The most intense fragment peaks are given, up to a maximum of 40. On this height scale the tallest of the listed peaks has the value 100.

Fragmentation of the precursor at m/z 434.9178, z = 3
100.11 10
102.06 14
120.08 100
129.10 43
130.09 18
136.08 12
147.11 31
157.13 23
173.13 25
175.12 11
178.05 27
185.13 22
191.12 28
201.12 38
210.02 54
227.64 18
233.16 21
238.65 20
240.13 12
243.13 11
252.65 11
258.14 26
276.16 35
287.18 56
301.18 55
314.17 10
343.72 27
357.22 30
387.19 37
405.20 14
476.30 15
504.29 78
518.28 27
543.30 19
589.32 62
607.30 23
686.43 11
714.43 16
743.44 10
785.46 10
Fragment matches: y1 147.11, y2 276.16, y3 405.20, y4 518.28, y5 589.32, b2 201.12, b3 357.22, b4 504.29, b4(2+) 252.65, b5(2+) 301.18, b6 714.43, b7 785.46, y1-H2O 129.10, y1-NH3 130.09, y2-H2O 258.14, y3-H2O 387.19, y9-NH3(2+) 543.30, a2 173.13, a4 476.30, a6 686.43, internal LA-CO 157.13, internal LA 185.13, internal LE 243.13, internal ALE 314.17, imm E 102.06, imm F 120.08
Putative peptide: SLRFPLALEEK (near certain)
PTMs: none | Formula: C60H99N15O17 | Explained intensity: 70% | Organism: Homo sapiens

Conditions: Species listed for the study: Homo sapiens and Mus musculus. Conditions of this sample: material: iPSC-derived cardiomyocytes; time: day 105 of differentiation; extract: mitochondria-enriched protein extract. Protease: trypsin. Instrument = Q Exactive.